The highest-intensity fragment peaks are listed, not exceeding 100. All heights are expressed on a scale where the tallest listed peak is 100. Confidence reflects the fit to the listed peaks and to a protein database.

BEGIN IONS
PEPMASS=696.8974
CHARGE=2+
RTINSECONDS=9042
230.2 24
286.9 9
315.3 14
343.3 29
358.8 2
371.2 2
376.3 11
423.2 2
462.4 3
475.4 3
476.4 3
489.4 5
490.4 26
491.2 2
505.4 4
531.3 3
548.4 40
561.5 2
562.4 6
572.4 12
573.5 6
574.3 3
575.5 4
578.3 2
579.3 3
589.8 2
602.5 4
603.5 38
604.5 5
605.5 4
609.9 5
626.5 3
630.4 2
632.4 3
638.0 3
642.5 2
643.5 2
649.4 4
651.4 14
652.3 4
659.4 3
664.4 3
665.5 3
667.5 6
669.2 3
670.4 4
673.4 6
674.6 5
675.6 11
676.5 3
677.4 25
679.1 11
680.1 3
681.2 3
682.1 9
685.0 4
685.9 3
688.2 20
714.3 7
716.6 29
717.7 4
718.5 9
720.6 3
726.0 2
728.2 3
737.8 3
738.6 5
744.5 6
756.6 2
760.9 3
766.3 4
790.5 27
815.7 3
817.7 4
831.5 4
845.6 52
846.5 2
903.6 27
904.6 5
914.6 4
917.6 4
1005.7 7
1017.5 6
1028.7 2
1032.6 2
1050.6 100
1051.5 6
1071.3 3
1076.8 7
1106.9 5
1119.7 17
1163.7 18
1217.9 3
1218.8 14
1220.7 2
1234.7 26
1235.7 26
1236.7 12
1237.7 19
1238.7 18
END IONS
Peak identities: 548.4 (y4) | 677.4 (y5 +E) | 790.5 (y6 +L) | 903.6 (y7 +L) | 1050.6 (y8 +F) | 343.3 (b1 +[TMT6plex]-I) | 490.4 (b2 +F) | 603.5 (b3 +L) | 716.6 (b4 +L) | 845.6 (b5 +E) | 1005.7 (b6 +C[Carbamidomethyl]) | 1119.7 (b7 +N) | 1218.8 (b8 +V) | 531.3 (y4-NH3) | 659.4 (y5-H2O) | 1032.6 (y8-H2O) | 315.3 (a1) | 462.4 (a2) | 575.5 (a3) | 817.7 (a5) | 688.2 (parent-H2O++) | 491.2 (b2 isotope) | 604.5 (b3 isotope) | 717.7 (b4 isotope) | 846.5 (b5 isotope) | 904.6 (y7 isotope) | 1051.5 (y8 isotope)
Likeliest peptide: [TMT6plex]-IFLLEC[Carbamidomethyl]NVR
Confidence: firm
PTMs: a TMT 6/10/11-plex tag on the N-terminus and carbamidomethylation on C6
Formula: C60[13C]4H106N15[15N]O16S
Calculated monoisotopic mass: 1391.7798 Da
Precursor error: +0.3 ppm
Share of listed intensity explained: 54%
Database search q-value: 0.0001
Protein match: Ubiquitin carboxyl-terminal hydrolase 24 (USP24, Q9UPU5)
Observed mass: 1391.780 Da
Residues the ladder does not order: none

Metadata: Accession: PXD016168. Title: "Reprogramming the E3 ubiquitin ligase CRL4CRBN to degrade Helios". Sampled organism(s): Homo sapiens. Recorded for this sample: run type: fraction series; strain: Jurkat; material: cells; health: T-cell acute lymphoblastic leukemia cell line; time: 4 hours; tmt channels: vehicle (DMSO) x3, ALV1 1 µM, ALV2 1 µM; fraction: 17. Enzymatic digestion was performed using trypsin. Fragmentation by CID; spectra measured on Orbitrap Fusion Lumos. Fragment tolerance: 0.5 m/z.